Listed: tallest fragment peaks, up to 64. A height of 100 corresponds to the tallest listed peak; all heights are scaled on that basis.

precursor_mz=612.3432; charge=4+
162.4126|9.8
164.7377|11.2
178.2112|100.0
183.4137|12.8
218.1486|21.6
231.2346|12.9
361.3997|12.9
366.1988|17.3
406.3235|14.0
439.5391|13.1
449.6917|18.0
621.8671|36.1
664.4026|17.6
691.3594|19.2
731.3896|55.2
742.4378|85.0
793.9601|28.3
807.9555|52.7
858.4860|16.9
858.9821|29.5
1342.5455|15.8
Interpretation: FTRLTGRSPILLAGMTPTTVDAK
Confidence in the match: 60%
Ions assigned:
m/z 218.1486: y2+
m/z 366.1988: y7++
m/z 621.8671: b11++
m/z 731.3896: y7+
m/z 742.4378: b14++
m/z 807.9555: b15++
m/z 858.4860: b16++
m/z 858.9821: b16++ isotope

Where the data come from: The sample under study is from Mycolicibacterium smegmatis. Conditions of this sample: material: cells; genotype: wild type (untagged); time: exponential phase (6 h); medium: Middlebrook 7H9 with 0.2% glycerol and 0.05% Tween 80; extract: anti-FLAG immunoprecipitation eluate. Peptides were produced with trypsin as the protease. Fragmentation by HCD; spectra measured on Orbitrap Fusion Lumos.